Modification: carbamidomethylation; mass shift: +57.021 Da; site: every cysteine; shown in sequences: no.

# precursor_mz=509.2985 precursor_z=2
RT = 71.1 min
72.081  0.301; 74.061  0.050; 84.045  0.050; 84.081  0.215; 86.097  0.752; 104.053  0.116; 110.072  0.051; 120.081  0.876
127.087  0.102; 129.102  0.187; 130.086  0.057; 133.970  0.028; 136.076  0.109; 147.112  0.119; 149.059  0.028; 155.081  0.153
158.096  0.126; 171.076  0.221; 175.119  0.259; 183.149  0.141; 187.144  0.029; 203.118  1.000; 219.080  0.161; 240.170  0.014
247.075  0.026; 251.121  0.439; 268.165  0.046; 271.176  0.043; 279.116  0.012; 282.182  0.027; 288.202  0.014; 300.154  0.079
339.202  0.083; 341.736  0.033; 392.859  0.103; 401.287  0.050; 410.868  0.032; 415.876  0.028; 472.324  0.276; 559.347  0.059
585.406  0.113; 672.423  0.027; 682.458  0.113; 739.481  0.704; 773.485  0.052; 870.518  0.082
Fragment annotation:
* 86.10 = imm. L/I
* 104.05 = imm. M
* 120.08 = imm. F
* 127.09 = int GP-CO
* 155.08 = int GP
* 175.12 = y1+
* 251.12 = a2+
* 268.17 = int GPI
* 271.18 = y2-NH3+
* 279.12 = b2+
* 282.18 = int PIA
* 288.20 = y2+
* 339.20 = int GPIA
* 341.74 = y6++
* 401.29 = y3+
* 472.32 = y4+
* 585.41 = y5+
* 682.46 = y6+
* 739.48 = y7+
* 870.52 = y8+
Sequence: FMGPIAILR
Assignment confidence: secure
Elemental formula: C48H80N12O10S; Monoisotopic mass: 1016.5841 Da; Precursor mass error: -1.6 ppm; Share of listed intensity explained: 57%; Cleavages seen: 8 of 8; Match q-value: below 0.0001; Order taken from the database: none

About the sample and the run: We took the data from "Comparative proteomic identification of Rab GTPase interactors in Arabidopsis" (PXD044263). Sample source (organism): Arabidopsis thaliana. Liquid-grown seedling roots treated with NAA; DTSSP crosslinking, microsome solubilisation in CHAPS, anti-GFP magnetic bead co-IP; short SDS-PAGE, in-gel trypsin digestion; C18 nanoLC 60 min gradient, Q Exactive HF, top-12 HCD. Digested with trypsin.